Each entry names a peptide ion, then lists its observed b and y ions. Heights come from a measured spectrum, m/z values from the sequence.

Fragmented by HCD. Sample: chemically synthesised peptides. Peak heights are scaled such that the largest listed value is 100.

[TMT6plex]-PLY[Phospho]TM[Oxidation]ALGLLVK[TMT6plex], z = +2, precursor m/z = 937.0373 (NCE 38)
327.223 3 b1+
376.276 100 y1+
440.307 34 b2+
475.344 45 y2+
588.428 32 y3+
683.337 26 b3+
701.512 11 y4+
758.534 39 y5+
784.384 14 b4+
871.618 17 y6+
931.420 4 b5+
942.655 14 y7+
1002.457 5 b6+
1115.541 4 b7+
1172.562 4 b8+
1190.738 2 y9+
1285.646 5 b9+
1398.731 4 b10+
1497.799 2 b11+

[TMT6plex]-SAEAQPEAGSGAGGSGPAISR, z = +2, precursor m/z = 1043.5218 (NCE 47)
175.119 26 y1+
262.151 8 y2+
317.202 51 b1+
375.235 4 y3+
388.239 43 b2+
446.272 2 y4+
465.244 1 y11++
517.282 100 b3+
543.325 8 y5+
588.319 34 b4+
600.346 7 y6+
687.378 3 y7+
716.378 25 b5+
744.400 3 y8+
801.421 3 y9+
872.458 2 y10+
929.480 3 y11+
942.473 3 b7+
1013.510 1 b8+
1016.512 2 y12+
1073.533 3 y13+
1144.571 5 y14+
1273.613 1 y15+
1370.666 5 y16+

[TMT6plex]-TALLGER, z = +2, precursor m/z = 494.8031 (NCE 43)
175.119 100 y1+
304.162 4 y2+
331.218 24 b1+
361.183 9 y3+
402.255 67 b2+
474.267 9 y4+
515.339 79 b3+
587.351 7 y5+
628.423 18 b4+
658.388 11 y6+
685.445 18 b5+

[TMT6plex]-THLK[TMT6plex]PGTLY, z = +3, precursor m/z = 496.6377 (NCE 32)
182.081 8 y1+
234.642 2 b2++
291.184 1 b3++
295.165 4 y2+
331.218 2 b1+
468.277 12 b2+
469.813 100 b4++
546.850 6 b6++
550.287 9 y5+
581.361 4 b3+
597.374 25 b7++
653.916 7 b8++
907.545 2 y6+

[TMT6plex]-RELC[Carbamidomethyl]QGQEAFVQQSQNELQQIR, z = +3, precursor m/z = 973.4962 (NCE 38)
175.119 19 y1+
288.203 7 y2+
386.271 4 b1+
394.718 3 b4++
416.262 10 y3+
458.747 5 b5++
487.258 6 b6++
515.314 3 b2+
544.320 13 y4+
551.287 30 b7++
615.809 98 b8++
628.398 2 b3+
651.327 100 b9++
657.404 17 y5+
724.861 53 b10++
774.396 14 b11++
786.447 9 y6+
788.429 2 b4+
838.425 11 b12++
900.490 15 y7+
902.454 5 b13++
916.487 3 b5+
945.970 2 b14++
1028.548 8 y8+
1067.021 2 b16++
1101.567 4 b7+
1115.580 25 y9+
1230.610 8 b8+
1243.639 13 y10+
1301.647 6 b9+
1371.698 13 y11+
1372.685 7 b21++
1448.715 4 b10+
1470.766 6 y12+
1547.784 2 b11+
1617.834 2 y13+

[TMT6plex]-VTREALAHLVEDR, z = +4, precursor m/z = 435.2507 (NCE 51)
175.119 100 y1+
290.146 42 y2+
293.697 28 b3++
329.239 27 b1+
358.219 47 b4++
393.737 40 b5++
419.188 18 y3+
430.286 14 b2+
450.279 22 b6++
485.798 6 b7++
518.257 28 y4+
586.387 4 b3+
631.341 13 y5+
715.430 17 b4+
786.467 21 b5+
899.551 11 b6+
970.588 2 b7+

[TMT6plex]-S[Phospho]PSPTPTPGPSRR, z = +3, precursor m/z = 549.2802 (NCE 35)
175.119 38 y1+
258.156 7 y4++
286.667 2 y5++
335.193 100 y6++
385.717 4 y7++
397.169 58 b1+
434.243 48 y8++
515.305 8 y4+
533.294 31 y10++
572.326 10 y5+
576.810 5 y11++
581.253 15 b3+
625.336 99 y12++
669.379 61 y6+
736.361 5 b12++
770.427 6 y7+
779.354 22 b5+
867.480 13 y8+

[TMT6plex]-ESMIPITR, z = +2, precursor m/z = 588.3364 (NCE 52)
175.119 61 y1+
276.167 9 y2+
359.213 39 b1+
446.245 100 b2+
486.303 13 y4+
577.285 76 b3+
690.369 14 b4+
817.460 2 y7+

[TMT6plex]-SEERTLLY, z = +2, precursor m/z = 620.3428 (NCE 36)
182.081 70 y1+
295.165 37 y2+
317.202 35 b1+
366.198 70 b4++
416.722 42 b5++
446.245 86 b2+
473.264 65 b6++
529.806 100 b7++
575.287 53 b3+
665.398 49 y5+
794.441 81 y6+
923.483 26 y7+
945.520 21 b6+

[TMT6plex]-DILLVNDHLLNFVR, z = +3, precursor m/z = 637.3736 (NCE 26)
175.119 26 y1+
274.187 4 y2+
345.197 3 b1+
421.256 6 y3+
449.767 59 y7++
458.281 5 b2+
507.280 17 y8++
535.299 26 y4+
564.301 28 y9++
571.365 24 b3+
575.327 100 b8++
613.836 15 y10++
631.869 66 b9++
648.383 80 y5+
670.378 3 y11++
684.449 51 b4+
688.411 27 b10++
726.920 1 y12++
745.432 17 b11++
761.467 52 y6+
783.518 23 b5+
818.967 18 b12++
868.501 15 b13++
897.561 8 b6+
898.526 16 y7+
1012.588 34 b7+
1127.596 14 y9+
1226.664 3 y10+

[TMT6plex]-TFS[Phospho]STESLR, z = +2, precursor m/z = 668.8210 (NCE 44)
175.119 100 y1+
288.203 12 y2+
331.218 56 b1+
375.235 38 y3+
478.286 16 b2+
504.278 7 y4+
605.325 7 y5+
692.357 9 y6+